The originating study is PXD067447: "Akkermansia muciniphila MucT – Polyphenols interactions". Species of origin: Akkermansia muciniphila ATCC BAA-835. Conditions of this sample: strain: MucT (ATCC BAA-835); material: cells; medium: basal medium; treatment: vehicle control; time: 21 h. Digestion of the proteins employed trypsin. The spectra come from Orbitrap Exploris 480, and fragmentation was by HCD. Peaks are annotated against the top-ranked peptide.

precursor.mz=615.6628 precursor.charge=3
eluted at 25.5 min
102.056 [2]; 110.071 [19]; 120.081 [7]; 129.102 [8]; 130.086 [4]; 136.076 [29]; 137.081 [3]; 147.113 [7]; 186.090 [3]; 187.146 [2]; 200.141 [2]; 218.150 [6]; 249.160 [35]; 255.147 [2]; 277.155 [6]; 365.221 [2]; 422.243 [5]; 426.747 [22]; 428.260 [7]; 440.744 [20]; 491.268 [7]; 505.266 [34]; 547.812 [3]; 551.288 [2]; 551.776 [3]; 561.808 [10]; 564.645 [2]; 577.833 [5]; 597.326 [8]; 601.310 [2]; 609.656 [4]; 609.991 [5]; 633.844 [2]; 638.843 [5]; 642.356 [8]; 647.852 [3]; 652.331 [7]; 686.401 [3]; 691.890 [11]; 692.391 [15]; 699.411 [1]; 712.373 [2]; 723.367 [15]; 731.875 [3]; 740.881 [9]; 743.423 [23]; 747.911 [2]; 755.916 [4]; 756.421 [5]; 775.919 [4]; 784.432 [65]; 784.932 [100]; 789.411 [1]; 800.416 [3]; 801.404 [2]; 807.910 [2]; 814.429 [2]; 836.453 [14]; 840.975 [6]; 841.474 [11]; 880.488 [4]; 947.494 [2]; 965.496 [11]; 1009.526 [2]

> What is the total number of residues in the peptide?
Residues: 17.

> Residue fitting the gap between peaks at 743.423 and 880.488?
Peak-to-peak difference 137.065; matches histidine (H), residue mass 137.059.

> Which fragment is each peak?
imm(E) 102.06, imm(H) 110.07, imm(F) 120.08, y1-H2O 129.10, y1-NH3 130.09, y1 147.11, a2 187.15, y2-H2O 200.14, y2 218.15, y3 365.22, y4 422.24, b8 2+ 440.74, b9 2+ 505.27, y5 551.29, y10 2+ 551.78, b10 2+ 561.81, b11 2+ 597.33, precursor-H2O 3+ 609.66, precursor-NH3 3+ 609.99, b12-H2O 2+ 638.84, b12 2+ 647.85, y6 652.33, b6 686.40, b13 2+ 712.37, y7 723.37, b14-H2O 2+ 731.88, b14 2+ 740.88, b7 743.42, y8 836.45, b8 880.49, y9-H2O 947.49, y9 965.50, b9 1009.53

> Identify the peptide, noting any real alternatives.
{"TLRLMAGHELATEGFAK": "99%"}

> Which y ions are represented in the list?
y1, y2, y3, y4, y5, y6, y7, y8, y9 and y10.

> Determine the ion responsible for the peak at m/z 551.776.
What appears at m/z 551.776 is y10 2+, namely the last 10 residues (HELATEGFAK), charge 2+.

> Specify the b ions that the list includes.
b6, b7, b8, b9, b10, b11, b12, b13 and b14.

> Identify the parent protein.
Adenylosuccinate lyase (Amuc_1941, B2UNN8), residues 257 to 273.